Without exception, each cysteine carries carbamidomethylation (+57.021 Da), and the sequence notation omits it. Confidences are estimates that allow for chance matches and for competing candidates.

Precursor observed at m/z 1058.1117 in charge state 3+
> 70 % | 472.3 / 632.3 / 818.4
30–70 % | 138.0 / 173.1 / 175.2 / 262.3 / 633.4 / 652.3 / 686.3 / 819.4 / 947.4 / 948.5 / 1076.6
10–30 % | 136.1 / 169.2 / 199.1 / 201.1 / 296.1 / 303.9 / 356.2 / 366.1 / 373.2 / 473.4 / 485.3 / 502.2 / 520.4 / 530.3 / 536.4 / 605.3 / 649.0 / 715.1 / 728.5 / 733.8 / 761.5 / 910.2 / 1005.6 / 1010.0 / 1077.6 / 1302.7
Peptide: ISSESFSSLGSDYLETS[+79.9663]PEEEGECPLSR [30%] / ISSES[+79.9663]FSSLGSDYLETSPEEEGECPLSR [20%] / ISS[+79.9663]ESFSSLGSDYLETSPEEEGECPLSR [15%] / ISSESFS[+79.9663]SLGSDYLETSPEEEGECPLSR [10%] / something unlisted [25%]
Same sequence; the site is what is uncertain.
Labelled peaks (best match): 136.1 (immonium Y), 173.1 (a2), 175.2 (y1), 201.1 (b2), 262.3 (y2), 472.3 (y4), 473.4 (y4 13C), 632.3 (y5), 633.4 (y5 13C), 686.3 (y12-H3PO4²⁺), 728.5 (b14-H2O²⁺), 761.5 (y6), 818.4 (y7), 819.4 (y7 13C), 947.4 (y8), 1076.6 (y9), 1077.6 (y9 13C)

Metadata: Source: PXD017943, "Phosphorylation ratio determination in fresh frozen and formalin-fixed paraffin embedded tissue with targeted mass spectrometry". The sample comes from Homo sapiens. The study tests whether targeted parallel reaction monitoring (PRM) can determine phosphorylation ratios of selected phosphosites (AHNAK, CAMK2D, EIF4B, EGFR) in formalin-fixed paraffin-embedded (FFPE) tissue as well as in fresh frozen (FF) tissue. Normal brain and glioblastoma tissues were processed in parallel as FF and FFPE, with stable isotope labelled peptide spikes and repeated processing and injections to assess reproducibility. Sample conditions: material: fresh frozen brain tissue; clinical group: normal brain. Acquired on Orbitrap Fusion Lumos. Fragment tolerance: 0.5 m/z.